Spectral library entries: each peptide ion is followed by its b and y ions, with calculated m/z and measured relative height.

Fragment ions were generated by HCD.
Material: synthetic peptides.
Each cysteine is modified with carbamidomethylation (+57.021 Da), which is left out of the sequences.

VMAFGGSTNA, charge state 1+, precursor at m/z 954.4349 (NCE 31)
204.10 Th, 0.23 y2
231.12 Th, 0.66 b2
302.15 Th, 1.00 b3
305.15 Th, 0.20 y3
392.18 Th, 0.06 y4
506.22 Th, 0.27 y6
563.26 Th, 0.13 b6
653.29 Th, 0.31 y7
724.33 Th, 0.08 y8

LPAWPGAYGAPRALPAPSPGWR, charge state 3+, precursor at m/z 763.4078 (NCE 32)
175.12 Th, 0.02 y1
211.14 Th, 0.05 b2
282.18 Th, 0.09 b3
468.26 Th, 0.04 b4
515.27 Th, 0.01 y4
652.86 Th, 0.01 y12^2
699.36 Th, 0.01 y6
716.89 Th, 0.04 y14^2
798.43 Th, 0.04 y15^2
833.94 Th, 0.03 y16^2
862.46 Th, 0.09 y17^2
867.45 Th, 0.04 y8
910.98 Th, 1.00 y18^2
1004.02 Th, 0.08 y19^2
1039.54 Th, 0.13 y20^2
1051.57 Th, 0.01 y10
1088.07 Th, 0.03 y21^2

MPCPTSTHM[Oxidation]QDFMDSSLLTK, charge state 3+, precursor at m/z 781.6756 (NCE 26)
147.11 Th, 0.09 y1
229.10 Th, 0.09 b2
248.16 Th, 0.18 y2
361.24 Th, 0.05 y3
389.13 Th, 0.41 b3
530.21 Th, 0.14 b9^2
648.39 Th, 0.09 y6
651.75 Th, 0.18 b11^2
716.33 Th, 0.09 y12^2
763.42 Th, 0.14 y7
784.86 Th, 0.05 y13^2
894.46 Th, 0.09 y8
912.37 Th, 0.09 b8
929.42 Th, 0.05 y16^2
977.95 Th, 1.00 y17^2
1041.53 Th, 0.14 y9
1057.96 Th, 0.27 y18^2
1106.49 Th, 0.23 y19^2
1156.56 Th, 0.14 y10

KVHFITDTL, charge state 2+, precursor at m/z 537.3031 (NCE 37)
132.10 Th, 1.00 y1
228.17 Th, 0.13 b2
233.15 Th, 0.73 y2
256.65 Th, 0.03 b4^2
313.19 Th, 0.07 b5^2
363.72 Th, 0.09 b6^2
365.23 Th, 0.57 b3
421.23 Th, 0.19 b7^2
471.76 Th, 0.03 b8^2
512.30 Th, 0.59 b4
625.38 Th, 0.36 b5
726.43 Th, 0.14 b6
841.46 Th, 0.35 b7
846.44 Th, 0.01 y7
942.50 Th, 0.09 b8

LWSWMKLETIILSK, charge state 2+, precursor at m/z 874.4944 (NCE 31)
147.11 Th, 0.28 y1
234.14 Th, 0.73 y2
300.17 Th, 0.49 b2
347.23 Th, 0.63 y3
387.20 Th, 0.37 b3
460.31 Th, 0.26 y4
674.44 Th, 0.12 y6
704.32 Th, 0.12 b5
724.91 Th, 1.00 y12^2
803.49 Th, 0.22 y7
817.95 Th, 0.31 y13^2
916.57 Th, 0.57 y8
945.50 Th, 0.13 b7
1044.67 Th, 0.55 y9
1175.71 Th, 0.44 y10
1288.68 Th, 0.29 b10
1361.79 Th, 0.12 y11
1401.76 Th, 0.31 b11
1448.82 Th, 0.44 y12
1514.84 Th, 0.14 b12

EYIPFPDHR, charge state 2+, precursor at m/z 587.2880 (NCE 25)
175.12 Th, 0.04 y1
293.11 Th, 0.51 b2
312.18 Th, 0.13 y2
384.69 Th, 0.35 y6^2
406.20 Th, 0.07 b3
441.24 Th, 0.13 y7^2
524.26 Th, 0.15 y4
671.33 Th, 0.05 y5
768.38 Th, 1.00 y6
881.46 Th, 0.04 y7

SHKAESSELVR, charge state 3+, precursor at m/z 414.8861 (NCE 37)
175.12 Th, 1.00 y1
225.10 Th, 0.76 b2
274.19 Th, 0.56 y2
353.19 Th, 0.10 b3
387.27 Th, 0.85 y3
424.23 Th, 0.14 b4
516.31 Th, 0.65 y4
553.27 Th, 0.09 b5
603.35 Th, 0.32 y5
690.38 Th, 0.16 y6
819.42 Th, 0.05 y7
890.46 Th, 0.11 y8

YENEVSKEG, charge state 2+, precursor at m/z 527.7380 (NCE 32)
293.11 Th, 0.81 b2
333.18 Th, 0.48 y3
407.16 Th, 0.15 b3
420.21 Th, 0.94 y4
519.28 Th, 0.41 y5
536.20 Th, 0.19 b4
648.32 Th, 0.24 y6
762.36 Th, 1.00 y7
891.41 Th, 0.35 y8